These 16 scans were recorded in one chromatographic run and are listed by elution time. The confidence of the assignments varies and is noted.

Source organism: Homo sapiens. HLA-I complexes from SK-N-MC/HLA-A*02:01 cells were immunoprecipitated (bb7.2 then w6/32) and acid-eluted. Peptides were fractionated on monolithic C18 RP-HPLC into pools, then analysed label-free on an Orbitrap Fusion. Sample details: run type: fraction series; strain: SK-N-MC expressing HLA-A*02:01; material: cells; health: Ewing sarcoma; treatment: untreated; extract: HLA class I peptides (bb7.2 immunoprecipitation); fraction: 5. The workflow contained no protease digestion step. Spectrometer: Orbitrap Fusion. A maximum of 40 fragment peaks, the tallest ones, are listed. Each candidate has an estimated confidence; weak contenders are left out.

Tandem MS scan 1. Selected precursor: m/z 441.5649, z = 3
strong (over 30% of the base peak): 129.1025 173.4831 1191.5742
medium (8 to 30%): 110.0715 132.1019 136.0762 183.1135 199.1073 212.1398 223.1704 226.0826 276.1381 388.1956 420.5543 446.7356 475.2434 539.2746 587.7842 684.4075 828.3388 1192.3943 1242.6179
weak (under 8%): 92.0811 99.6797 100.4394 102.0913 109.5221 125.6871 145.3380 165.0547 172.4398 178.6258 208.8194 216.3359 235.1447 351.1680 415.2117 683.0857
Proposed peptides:
* KM(ox)PEKYVGQNI, fairly confident
Elemental formula: C58H95N15O18S
Share of listed intensity explained: 43%
Cleavages seen: 5 of 10
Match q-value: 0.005
Source protein: NmrA-like family domain-containing protein 1 (NMRAL1, Q9HBL8)
Species: Homo sapiens
Order taken from the database: K1-M2, P3-V7
Marked peaks:
ion	m/z
b10	1191.5742
Y immonium	136.0762
b9²⁺	539.2746
b2	276.1381
b2-CH4SO	212.1398
b10-NH3²⁺	587.7842
y1	132.1019
b7²⁺	446.7356
b6-H2O²⁺	388.1956
b8²⁺	475.2434

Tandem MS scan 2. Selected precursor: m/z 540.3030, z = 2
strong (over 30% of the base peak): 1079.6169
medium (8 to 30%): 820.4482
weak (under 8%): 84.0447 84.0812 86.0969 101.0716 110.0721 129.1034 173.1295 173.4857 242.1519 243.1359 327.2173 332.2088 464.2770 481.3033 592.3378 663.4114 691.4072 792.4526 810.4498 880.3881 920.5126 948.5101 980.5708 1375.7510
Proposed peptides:
* GLRHQVEQL, confident
Elemental formula: C46H78N16O14
Share of listed intensity explained: 29%
Cleavages seen: 6 of 8
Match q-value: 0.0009
Source protein: Nuclear mitotic apparatus protein 1 (NUMA1, Q14980)
Species: Homo sapiens
Order taken from the database: G1-R3
Marked peaks:
ion	m/z
b7	820.4482
b5	592.3378
b8	948.5101
b6	691.4072
b4	464.2770
L/I immonium	86.0969
a6	663.4114
H immonium	110.0721
E-H2O immonium	84.0447
Q immonium	101.0716
b3	327.2173
y2-H2O	242.1519
a8	920.5126
y2-NH3	243.1359
a7	792.4526

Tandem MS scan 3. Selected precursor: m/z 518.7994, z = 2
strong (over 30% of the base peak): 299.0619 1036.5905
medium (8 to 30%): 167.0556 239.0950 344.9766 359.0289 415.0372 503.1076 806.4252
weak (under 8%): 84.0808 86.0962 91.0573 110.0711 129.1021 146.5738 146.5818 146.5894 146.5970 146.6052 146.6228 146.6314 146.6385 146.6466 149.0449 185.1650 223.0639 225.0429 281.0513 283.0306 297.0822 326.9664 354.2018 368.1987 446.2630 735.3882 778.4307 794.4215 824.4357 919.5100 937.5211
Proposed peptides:
* VLSTYELIV, leaning
* VLDGRGHLLG, doubtful
The fragments do not clearly separate these candidates.
Marked peaks for the first candidate:
ion	m/z
precursor	1036.5905
b7	806.4252
L/I immonium	86.0962
a7	778.4307
b8	919.5100
y7	824.4357
a2	185.1650
y8	937.5211

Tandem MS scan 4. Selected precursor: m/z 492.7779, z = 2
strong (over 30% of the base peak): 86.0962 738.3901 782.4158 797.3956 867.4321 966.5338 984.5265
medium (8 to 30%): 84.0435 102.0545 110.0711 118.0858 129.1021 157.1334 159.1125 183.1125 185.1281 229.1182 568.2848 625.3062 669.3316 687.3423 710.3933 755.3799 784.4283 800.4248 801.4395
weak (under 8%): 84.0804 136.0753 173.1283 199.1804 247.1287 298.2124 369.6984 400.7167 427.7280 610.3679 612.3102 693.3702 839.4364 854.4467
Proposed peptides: no reliable match

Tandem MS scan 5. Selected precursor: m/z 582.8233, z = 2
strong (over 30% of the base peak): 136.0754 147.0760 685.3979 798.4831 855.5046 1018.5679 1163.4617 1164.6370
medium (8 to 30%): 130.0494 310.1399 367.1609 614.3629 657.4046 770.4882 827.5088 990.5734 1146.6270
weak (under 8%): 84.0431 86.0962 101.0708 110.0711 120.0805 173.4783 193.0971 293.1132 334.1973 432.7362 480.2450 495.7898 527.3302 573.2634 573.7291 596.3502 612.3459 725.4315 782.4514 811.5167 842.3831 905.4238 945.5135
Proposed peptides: unidentified

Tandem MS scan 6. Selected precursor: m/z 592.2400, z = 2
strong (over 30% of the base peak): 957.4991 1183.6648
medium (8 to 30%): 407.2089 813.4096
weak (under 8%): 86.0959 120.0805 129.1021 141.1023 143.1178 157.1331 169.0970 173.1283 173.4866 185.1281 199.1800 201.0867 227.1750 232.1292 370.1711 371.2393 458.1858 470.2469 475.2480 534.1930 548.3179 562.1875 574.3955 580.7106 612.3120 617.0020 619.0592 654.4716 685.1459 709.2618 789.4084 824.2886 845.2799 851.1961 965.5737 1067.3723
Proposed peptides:
* NQM(ox)DGFDQNV, leaning
Marked peaks:
ion	m/z
b6	709.2618
F immonium	120.0805
b7	824.2886
b5	562.1875
y2	232.1292
y4-NH3	458.1858

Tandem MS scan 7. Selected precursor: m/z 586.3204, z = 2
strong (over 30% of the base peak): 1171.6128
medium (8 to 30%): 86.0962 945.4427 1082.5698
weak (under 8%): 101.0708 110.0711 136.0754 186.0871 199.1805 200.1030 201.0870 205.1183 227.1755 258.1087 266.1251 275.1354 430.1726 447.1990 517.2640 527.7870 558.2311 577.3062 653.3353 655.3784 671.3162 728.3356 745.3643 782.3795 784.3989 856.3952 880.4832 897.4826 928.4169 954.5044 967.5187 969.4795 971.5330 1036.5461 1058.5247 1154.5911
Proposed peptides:
* KALDINPQSSV, fairly confident
Elemental formula: C50H86N14O18
Share of listed intensity explained: 13%
Cleavages seen: 4 of 10
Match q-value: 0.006
Source protein: Cell division cycle protein 27 homolog (CDC27, P30260)
Species: Homo sapiens
Order taken from the database: K1-N6, P7-Q8
Marked peaks:
ion	m/z
L/I immonium	86.0962
y9-H2O	954.5044
b9	967.5187
b6	655.3784
b10-H2O	1036.5461
b8	880.4832
b10²⁺	527.7870
precursor-H2O²⁺	577.3062
y2	205.1183
y5	517.2640
Q immonium	101.0708
Probably mixed in: ILYEHQLGQA, 2+, precursor 586.31. Ions: b2 227.1755, y3 275.1354, y6 653.3353, y7 782.3795, b6 784.3989, b7 897.4826, y8 945.4427, y9 1058.5247, b9 1082.5698

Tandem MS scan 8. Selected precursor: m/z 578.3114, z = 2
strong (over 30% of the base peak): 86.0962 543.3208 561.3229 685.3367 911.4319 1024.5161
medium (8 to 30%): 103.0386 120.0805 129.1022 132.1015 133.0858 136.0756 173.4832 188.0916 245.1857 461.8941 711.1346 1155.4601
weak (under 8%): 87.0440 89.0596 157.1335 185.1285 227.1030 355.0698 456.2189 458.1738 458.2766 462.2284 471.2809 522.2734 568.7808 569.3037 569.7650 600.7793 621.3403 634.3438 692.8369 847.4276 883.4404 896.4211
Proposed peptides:
* KVFM(ox)YPELL, confident
Elemental formula: C56H86N10O14S
Share of listed intensity explained: 54%
Cleavages seen: 4 of 8
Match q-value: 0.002
Order taken from the database: K1-M4, P6-E7
Marked peaks:
ion	m/z
b7	911.4319
b8	1024.5161
L/I immonium	86.0962
b5	685.3367
y1	132.1015
y2	245.1857
F immonium	120.0805
Y immonium	136.0756
int. PE	227.1030
y4	471.2809
b4-CH4SO	458.2766
b5-CH4SO	621.3403
y5	634.3438
a7	883.4404
precursor-H2O²⁺	569.3037
b7-CH4SO	847.4276
int. FM(ox)Y	458.1738
b7²⁺	456.2189
b4	522.2734

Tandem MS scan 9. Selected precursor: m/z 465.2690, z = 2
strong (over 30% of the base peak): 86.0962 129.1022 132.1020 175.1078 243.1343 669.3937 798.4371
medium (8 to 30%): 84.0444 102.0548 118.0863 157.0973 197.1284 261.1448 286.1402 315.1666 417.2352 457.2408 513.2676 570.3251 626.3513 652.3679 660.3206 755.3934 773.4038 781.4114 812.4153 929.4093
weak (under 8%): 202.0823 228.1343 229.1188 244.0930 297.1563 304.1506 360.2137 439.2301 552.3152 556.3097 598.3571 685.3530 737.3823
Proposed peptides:
* AAINSLVEI, fairly confident
Elemental formula: C41H72N10O14
Share of listed intensity explained: 59%
Cleavages seen: 4 of 8
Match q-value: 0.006
Source protein: CLIP-associating protein 1 (CLASP1, Q7Z460)
Species: Homo sapiens
Order taken from the database: A1-S5
Marked peaks:
ion	m/z
L/I immonium	86.0962
b8	798.4371
y1	132.1020
y2-H2O	243.1343
b7	669.3937
E immonium	102.0548
y2	261.1448
b8-NH3	781.4114
b6	570.3251
b7-NH3	652.3679
int. INS	315.1666
E-H2O immonium	84.0444
b5	457.2408
int. VE	229.1188
int. INS-H2O	297.1563
int. IN	228.1343
b6-H2O	552.3152
b5-H2O	439.2301
int. NS	202.0823
y3	360.2137

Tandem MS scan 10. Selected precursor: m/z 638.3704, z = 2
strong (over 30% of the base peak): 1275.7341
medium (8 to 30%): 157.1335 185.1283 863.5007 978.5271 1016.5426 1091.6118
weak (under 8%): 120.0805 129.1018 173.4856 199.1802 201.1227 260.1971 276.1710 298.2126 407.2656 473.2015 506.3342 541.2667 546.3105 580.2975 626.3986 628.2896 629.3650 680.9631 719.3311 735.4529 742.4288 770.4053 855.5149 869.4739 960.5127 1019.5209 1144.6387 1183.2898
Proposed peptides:
* ALLDGSNVVFKL, confident
Elemental formula: C59H98N14O17
Share of listed intensity explained: 87%
Cleavages seen: 7 of 11
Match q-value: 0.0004
Source protein: Prefoldin subunit 6 (PFDN6, O15212)
Species: Homo sapiens
Order taken from the database: A1-L2, G5-V8
Marked peaks:
ion	m/z
precursor	1275.7341
y9	978.5271
y10	1091.6118
a2	157.1335
y8	863.5007
b10	1016.5426
b2	185.1283
b11	1144.6387
y2	260.1971
b9	869.4739
y10²⁺	546.3105
F immonium	120.0805
y3	407.2656
precursor-H2O²⁺	629.3650
y4	506.3342
int. FK	276.1710
b8	770.4053
b3	298.2126
y9-H2O	960.5127

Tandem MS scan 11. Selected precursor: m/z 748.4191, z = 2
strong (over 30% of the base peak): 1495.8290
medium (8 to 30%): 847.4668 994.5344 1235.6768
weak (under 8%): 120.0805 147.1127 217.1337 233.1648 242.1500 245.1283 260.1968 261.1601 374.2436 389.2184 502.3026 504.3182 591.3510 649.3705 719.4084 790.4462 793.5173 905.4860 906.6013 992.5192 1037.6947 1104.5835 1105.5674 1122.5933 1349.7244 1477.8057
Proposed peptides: no peptide assigned

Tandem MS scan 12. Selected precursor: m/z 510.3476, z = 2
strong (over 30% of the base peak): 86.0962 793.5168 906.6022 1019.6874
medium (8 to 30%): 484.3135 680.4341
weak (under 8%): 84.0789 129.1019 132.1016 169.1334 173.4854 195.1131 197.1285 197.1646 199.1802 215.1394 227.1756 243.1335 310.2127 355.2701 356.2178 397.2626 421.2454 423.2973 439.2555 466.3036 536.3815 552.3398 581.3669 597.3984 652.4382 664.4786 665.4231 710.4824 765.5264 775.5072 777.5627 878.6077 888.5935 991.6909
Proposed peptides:
* ILPVLALPAL, fairly confident
Elemental formula: C51H90N10O11
Share of listed intensity explained: 80%
Cleavages seen: 5 of 9
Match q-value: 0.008
Source protein: GDNF family receptor alpha-4 (GFRA4, Q9GZZ7)
Species: Homo sapiens
Order taken from the database: P3-V4, A6-A9
Marked peaks:
ion	m/z
y9	906.6022
L/I immonium	86.0962
y8	793.5168
precursor	1019.6874
y5	484.3135
b5	536.3815
int. LPV	310.2127
b4	423.2973
int. PV	197.1285
int. PV-CO	169.1334
b9	888.5935
a2	199.1802
b2	227.1756
y6	597.3984
y1	132.1016

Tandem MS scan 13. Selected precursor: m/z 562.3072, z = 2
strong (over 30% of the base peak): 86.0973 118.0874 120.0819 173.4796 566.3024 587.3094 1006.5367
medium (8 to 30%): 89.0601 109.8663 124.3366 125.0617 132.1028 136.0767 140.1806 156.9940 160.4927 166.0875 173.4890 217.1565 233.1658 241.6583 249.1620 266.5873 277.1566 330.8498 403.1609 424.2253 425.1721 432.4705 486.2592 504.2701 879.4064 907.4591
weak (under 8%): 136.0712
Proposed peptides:
* YLFITGPDVV, confident
Elemental formula: C55H82N10O15
Share of listed intensity explained: 60%
Cleavages seen: 6 of 9
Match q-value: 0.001
Source protein: Propionyl-CoA carboxylase beta chain, mitochondrial (PCCB, P05166)
Species: Homo sapiens
Order taken from the database: Y1-L2, G6-D8
Marked peaks:
ion	m/z
b9	1006.5367
L/I immonium	86.0973
F immonium	120.0819
y6	587.3094
y1	118.0874
b8	907.4591
a2	249.1620
Y immonium	136.0767
b2	277.1566
y5	486.2592
b3	424.2253
y2	217.1565

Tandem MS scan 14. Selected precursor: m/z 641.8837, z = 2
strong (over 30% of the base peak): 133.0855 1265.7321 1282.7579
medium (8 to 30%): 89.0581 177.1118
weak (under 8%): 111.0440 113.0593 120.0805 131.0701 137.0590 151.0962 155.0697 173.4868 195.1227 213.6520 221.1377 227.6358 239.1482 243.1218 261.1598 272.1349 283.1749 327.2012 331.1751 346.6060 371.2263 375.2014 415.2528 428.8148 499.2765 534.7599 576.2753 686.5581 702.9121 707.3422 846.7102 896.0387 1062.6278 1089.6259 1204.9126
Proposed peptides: unassigned

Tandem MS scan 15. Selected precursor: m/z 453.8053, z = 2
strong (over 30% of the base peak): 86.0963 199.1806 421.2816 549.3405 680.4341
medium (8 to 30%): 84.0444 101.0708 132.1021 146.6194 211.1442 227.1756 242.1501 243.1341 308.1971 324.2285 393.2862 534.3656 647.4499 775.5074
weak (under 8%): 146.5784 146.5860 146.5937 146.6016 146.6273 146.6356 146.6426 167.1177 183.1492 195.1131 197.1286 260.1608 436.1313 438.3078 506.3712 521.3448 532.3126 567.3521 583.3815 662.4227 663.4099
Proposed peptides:
* ILPPLLQL, tentative
* LLPPLLQI, tentative
The sequence fits with Ile and with Leu.
Marked peaks for the first candidate:
ion	m/z
y6	680.4341
L/I immonium	86.0963
int. PPLLQ	549.3405
a2	199.1806
b4	421.2816
int. LPP	308.1971
b7	775.5074
b6	647.4499
b2	227.1756
b5	534.3656
y1	132.1021
y2-H2O	242.1501
Q-NH3 immonium	84.0444
y2-NH3	243.1341
Q immonium	101.0708
b3	324.2285
int. LP	211.1442
a4	393.2862
int. PP	195.1131
int. LP-CO	183.1492
y6-NH3	663.4099
y2	260.1608
y5	583.3815
a5	506.3712
int. PP-CO	167.1177

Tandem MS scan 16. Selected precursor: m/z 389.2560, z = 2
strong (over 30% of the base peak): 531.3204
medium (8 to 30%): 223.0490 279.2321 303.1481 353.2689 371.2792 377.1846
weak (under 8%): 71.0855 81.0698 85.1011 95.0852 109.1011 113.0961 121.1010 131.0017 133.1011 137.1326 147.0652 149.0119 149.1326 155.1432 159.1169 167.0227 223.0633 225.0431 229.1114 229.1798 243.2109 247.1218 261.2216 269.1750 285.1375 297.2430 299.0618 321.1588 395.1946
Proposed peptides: no reliable match